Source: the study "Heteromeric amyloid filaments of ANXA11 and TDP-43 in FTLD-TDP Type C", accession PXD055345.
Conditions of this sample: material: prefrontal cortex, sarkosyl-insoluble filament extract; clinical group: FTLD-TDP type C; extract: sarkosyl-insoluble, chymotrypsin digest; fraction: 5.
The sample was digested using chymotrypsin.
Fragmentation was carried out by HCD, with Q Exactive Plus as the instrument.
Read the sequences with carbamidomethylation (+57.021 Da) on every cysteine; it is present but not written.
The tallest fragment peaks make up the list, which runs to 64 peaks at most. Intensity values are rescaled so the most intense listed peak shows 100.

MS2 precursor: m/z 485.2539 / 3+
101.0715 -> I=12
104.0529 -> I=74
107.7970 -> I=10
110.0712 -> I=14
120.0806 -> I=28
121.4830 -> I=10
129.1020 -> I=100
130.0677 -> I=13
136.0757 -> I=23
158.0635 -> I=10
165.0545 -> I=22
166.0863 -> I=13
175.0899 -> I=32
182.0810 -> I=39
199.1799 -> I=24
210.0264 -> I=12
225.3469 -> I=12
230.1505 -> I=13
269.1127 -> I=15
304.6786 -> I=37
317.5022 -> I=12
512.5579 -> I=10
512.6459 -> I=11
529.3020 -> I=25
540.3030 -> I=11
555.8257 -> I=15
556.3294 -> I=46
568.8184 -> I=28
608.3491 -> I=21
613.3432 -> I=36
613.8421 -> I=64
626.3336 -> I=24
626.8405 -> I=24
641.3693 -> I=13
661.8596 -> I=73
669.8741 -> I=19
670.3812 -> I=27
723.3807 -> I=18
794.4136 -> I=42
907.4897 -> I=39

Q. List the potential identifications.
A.
- MADTKIADSKRAF, very strong

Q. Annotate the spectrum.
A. Imm-M at 104.0529, Imm-F at 120.0806, y1+ at 166.0863, a2+ at 175.0899, y5++ at 304.6786, y10++ at 568.8184, y5+ at 608.3491, y11++ at 626.3336, y11++ 13C at 626.8405, y12++ at 661.8596, y6+ at 723.3807, y7+ at 794.4136, y8+ at 907.4897

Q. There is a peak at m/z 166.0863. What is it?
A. m/z 166.0863 is y1+: the last residue (F), charge 1+.

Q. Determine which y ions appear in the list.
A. y1, y5, y6, y7, y8, y10, y11 and y12.

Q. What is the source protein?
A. Flotillin-2 (FLOT2, Q14254), residues 207 to 219.